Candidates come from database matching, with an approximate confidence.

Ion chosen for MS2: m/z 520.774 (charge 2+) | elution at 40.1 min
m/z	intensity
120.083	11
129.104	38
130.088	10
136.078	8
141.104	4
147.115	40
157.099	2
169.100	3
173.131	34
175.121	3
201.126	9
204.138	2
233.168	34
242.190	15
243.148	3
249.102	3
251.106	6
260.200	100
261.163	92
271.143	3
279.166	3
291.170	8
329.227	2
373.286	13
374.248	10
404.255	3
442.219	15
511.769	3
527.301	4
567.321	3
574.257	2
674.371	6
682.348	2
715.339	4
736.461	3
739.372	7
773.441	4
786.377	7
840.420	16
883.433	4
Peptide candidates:
- SLTGDYLSGK - 99%
PTMs: none
Elemental formula: C45H73N11O17
Calculated mass: 1039.5186 Da
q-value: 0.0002
Taxon: Carnobacterium maltaromaticum
Order not shown by the fragments: S1-L2
Peak identities:
| m/z | ion |
|---|---|
| 147.12 | y1 |
| 129.10 | y1-H2O |
| 173.13 | a2 |
| 840.42 | y8 |
| 130.09 | y1-NH3 |
| 201.13 | b2 |
| 136.08 | imm. Y |
| 291.17 | y3 |
| 739.37 | y7 |
| 567.32 | y5 |
| 511.77 | precursor-H2O^2 |
| 404.26 | y4 |
| 204.14 | y2 |
| 682.35 | y6 |

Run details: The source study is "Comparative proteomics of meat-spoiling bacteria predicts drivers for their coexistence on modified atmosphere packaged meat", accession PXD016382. Recorded for this sample: material: bacterial cells; medium: meat simulation medium; time: exponential growth phase. Protein digestion was performed with trypsin. Setup: Q Exactive HF-X, HCD.